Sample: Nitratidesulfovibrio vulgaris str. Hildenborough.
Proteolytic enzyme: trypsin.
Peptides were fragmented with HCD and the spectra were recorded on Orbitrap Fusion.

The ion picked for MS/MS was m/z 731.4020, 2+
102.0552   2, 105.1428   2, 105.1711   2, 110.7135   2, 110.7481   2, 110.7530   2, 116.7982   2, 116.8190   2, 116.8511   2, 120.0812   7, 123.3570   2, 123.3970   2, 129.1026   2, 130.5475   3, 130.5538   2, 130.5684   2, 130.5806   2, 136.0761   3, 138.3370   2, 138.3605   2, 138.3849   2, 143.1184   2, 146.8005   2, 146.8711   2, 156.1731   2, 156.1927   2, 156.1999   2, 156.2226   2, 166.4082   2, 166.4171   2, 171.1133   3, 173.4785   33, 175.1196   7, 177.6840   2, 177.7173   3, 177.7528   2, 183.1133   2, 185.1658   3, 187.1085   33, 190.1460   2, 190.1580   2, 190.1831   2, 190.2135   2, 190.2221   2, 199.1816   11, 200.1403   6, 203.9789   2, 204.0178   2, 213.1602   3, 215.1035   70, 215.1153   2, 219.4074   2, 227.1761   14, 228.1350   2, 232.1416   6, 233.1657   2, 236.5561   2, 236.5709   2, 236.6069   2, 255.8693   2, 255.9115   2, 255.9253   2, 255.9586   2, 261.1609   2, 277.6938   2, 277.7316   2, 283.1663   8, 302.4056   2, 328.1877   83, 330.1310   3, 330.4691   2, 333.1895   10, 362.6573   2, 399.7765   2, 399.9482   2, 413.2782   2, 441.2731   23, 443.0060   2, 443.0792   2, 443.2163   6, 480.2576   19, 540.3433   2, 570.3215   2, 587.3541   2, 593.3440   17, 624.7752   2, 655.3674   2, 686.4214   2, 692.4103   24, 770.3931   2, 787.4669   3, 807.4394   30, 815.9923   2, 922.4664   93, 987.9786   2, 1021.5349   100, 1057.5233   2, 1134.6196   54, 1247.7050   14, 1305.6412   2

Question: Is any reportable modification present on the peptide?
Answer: No, there is none to report.

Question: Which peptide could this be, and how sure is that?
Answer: {"DVLLVDDVLFTGR": "99%"}

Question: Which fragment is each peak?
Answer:
m/z 175.1196: y(1)
m/z 232.1416: y(2)
m/z 333.1895: y(3)
m/z 480.2576: y(4)
m/z 593.3440: y(5)
m/z 692.4103: y(6)
m/z 807.4394: y(7)
m/z 922.4664: y(8)
m/z 1021.5349: y(9)
m/z 1134.6196: y(10)
m/z 1247.7050: y(11)
m/z 215.1035: b(2)
m/z 328.1877: b(3)
m/z 441.2731: b(4)
m/z 540.3433: b(5)
m/z 655.3674: b(6)
m/z 770.3931: b(7)
m/z 215.1153: y(2)-NH3
m/z 187.1085: a(2)
m/z 413.2782: a(4)
m/z 185.1658: int VL-CO
m/z 199.1816: int LL-CO
m/z 213.1602: int VL
m/z 227.1761: int LL
m/z 233.1657: int LF-CO
m/z 261.1609: int LF
m/z 330.1310: int VDD
m/z 443.2163: int LVDD
m/z 120.0812: imm(F)

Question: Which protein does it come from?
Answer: Bifunctional protein PyrR (pyrR, Q72CA0), residues 97 to 109.

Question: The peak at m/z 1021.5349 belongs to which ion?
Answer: Ion: y(9). m/z: 1021.5349. Corresponds to the last 9 residues (VDDVLFTGR), charge 1+.

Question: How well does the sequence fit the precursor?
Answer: +1.3 ppm, based on a calculated m/z of 731.4010.